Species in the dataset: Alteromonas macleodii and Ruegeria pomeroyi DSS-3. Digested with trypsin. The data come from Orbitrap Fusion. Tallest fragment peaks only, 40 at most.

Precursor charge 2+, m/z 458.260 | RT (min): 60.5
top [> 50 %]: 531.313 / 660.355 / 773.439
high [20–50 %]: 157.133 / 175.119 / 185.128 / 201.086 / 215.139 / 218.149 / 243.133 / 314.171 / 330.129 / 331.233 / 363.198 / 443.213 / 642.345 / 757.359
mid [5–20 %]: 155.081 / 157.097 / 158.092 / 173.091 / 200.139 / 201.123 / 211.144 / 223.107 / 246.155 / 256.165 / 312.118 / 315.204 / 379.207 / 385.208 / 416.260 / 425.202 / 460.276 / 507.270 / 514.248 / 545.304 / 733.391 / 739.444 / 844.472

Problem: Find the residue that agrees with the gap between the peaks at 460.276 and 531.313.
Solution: The difference is 71.037, which corresponds to alanine (A), residue mass 71.037.

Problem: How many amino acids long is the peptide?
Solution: It contains 9 residues.

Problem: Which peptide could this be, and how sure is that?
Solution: AALEAELAK
Confidence: confident, 99%
Alternatives: none in contention

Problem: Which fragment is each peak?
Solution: {"218.15": "y2", "331.23": "y3", "460.28": "y4", "531.31": "y5", "660.36": "y6", "773.44": "y7", "844.47": "y8", "256.17": "b3", "385.21": "b4", "200.14": "y2-H2O", "201.12": "y2-NH3", "642.35": "y6-H2O", "157.13": "int(AL-CO)", "173.09": "int(EA-CO)", "185.13": "int(AL)", "201.09": "int(EA)", "215.14": "int(LE-CO)", "243.13": "int(LE)", "312.12": "int(EAE-H2O)", "314.17": "int(ALE)", "330.13": "int(EAE)", "443.21": "int(LEAE)"}

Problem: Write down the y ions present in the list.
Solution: y2, y3, y4, y5, y6, y7 and y8.

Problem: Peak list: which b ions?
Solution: b3 and b4.

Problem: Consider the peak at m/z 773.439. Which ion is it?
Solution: Peak m/z 773.439 -> y7: the last 7 residues (LEAELAK), charge 1+.

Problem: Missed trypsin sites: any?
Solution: Zero missed sites.